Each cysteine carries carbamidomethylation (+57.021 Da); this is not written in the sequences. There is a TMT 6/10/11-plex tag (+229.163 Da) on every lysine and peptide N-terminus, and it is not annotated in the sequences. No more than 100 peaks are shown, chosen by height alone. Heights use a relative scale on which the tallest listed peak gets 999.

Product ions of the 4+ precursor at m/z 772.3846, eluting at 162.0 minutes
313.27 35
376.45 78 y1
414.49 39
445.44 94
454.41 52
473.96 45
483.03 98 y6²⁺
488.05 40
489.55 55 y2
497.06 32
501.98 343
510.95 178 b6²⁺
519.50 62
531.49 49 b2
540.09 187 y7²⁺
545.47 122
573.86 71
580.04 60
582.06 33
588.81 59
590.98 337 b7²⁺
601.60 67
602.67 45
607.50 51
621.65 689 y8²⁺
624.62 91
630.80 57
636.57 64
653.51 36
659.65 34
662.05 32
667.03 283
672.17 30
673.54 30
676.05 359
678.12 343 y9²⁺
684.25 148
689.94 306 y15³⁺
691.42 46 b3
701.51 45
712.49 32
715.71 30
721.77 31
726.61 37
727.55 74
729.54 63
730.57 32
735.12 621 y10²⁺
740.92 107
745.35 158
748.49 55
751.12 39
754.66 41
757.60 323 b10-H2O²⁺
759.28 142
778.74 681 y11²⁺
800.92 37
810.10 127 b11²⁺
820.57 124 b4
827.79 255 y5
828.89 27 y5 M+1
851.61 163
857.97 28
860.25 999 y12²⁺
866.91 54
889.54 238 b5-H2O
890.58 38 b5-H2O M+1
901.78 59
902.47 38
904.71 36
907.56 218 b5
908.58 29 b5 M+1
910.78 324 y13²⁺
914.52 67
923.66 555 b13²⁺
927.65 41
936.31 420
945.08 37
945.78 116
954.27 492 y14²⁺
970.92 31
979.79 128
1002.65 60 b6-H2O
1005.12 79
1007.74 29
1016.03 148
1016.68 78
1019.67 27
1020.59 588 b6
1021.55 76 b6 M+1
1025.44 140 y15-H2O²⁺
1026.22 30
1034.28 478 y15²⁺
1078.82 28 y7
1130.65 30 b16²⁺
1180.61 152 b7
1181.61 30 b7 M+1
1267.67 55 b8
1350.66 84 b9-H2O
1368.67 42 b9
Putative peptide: WDCESICSTYSNLYNHPQLIK
Confidence: very strong, 99%
PTMs: only the fixed ones; Chemical formula: C131[13C]8H210N32[15N]2O41S2; Monoisotopic mass: 3085.5043 Da; Mass error: +1.6 ppm; Share of listed intensity explained: 65%; Backbone bonds with an ion: 17 of 20; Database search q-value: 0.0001; Source protein: Protein LTV1 homolog (LTV1, Q96GA3); Residues: 348-368; Organism: Homo sapiens; Neutral mass: 3085.509 Da; Stretches of unproven order: W1-D2, P17-L19

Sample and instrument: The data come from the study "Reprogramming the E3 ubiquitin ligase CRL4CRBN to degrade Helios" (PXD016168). The sample was sourced from Homo sapiens. The digest was prepared with trypsin. Mass spectrometer Orbitrap Fusion Lumos, fragmentation CID. Fragment tolerance: 0.5 m/z.